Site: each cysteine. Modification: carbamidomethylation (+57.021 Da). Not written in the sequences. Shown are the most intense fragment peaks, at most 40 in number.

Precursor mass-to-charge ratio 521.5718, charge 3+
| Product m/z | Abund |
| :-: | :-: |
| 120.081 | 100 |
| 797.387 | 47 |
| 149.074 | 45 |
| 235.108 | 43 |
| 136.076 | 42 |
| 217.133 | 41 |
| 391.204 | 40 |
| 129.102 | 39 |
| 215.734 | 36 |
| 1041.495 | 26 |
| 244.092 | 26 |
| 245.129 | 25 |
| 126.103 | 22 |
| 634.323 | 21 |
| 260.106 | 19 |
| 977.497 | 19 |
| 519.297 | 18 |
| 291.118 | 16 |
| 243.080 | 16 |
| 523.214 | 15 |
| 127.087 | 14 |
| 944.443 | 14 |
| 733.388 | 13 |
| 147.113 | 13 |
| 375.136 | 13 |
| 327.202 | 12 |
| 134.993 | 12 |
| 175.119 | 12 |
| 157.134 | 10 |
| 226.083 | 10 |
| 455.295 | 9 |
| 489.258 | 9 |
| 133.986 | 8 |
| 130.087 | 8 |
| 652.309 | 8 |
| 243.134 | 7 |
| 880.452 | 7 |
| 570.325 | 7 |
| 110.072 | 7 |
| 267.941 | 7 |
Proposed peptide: MQDFPFYDKPM(ox)K
Probability correct: 99%
Theoretical neutral mass: 1561.6945 Da | Matched intensity: 64% | Backbone bonds with an ion: 9 of 11 | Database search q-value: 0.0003 | Source protein: RRM domain-containing protein (LOC100841222, I1HLM8) | Residues: 83-94 | Taxon: Brachypodium distachyon | Precursor neutral mass: 1561.694 Da
Peaks accounted for: 147.11 is y1, 391.20 is y3, 519.30 is y4, 634.32 is y5, 797.39 is y6, 944.44 is y7, 1041.50 is y8, 652.31 is y10++, 260.11 is b2, 375.14 is b3, 129.10 is y1-H2O, 130.09 is y1-NH3, 327.20 is y3-CH4SO, 570.33 is y5-CH4SO, 733.39 is y6-CH4SO, 243.08 is b2-NH3, 217.13 is internal FP-CO, 244.09 is internal QD, 245.13 is internal FP, 120.08 is imm(F), 136.08 is imm(Y)

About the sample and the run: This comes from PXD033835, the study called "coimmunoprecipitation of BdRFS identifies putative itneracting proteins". The sample is from Brachypodium distachyon. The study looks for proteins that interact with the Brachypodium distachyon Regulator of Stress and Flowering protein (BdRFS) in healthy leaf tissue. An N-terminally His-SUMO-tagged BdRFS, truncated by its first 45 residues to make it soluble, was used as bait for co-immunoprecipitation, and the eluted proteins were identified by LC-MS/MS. Digestion: trypsin. Instrument: Q Exactive HF. These are deconvoluted peaks, so an ion of higher charge, the precursor included, can appear at its 1+ m/z.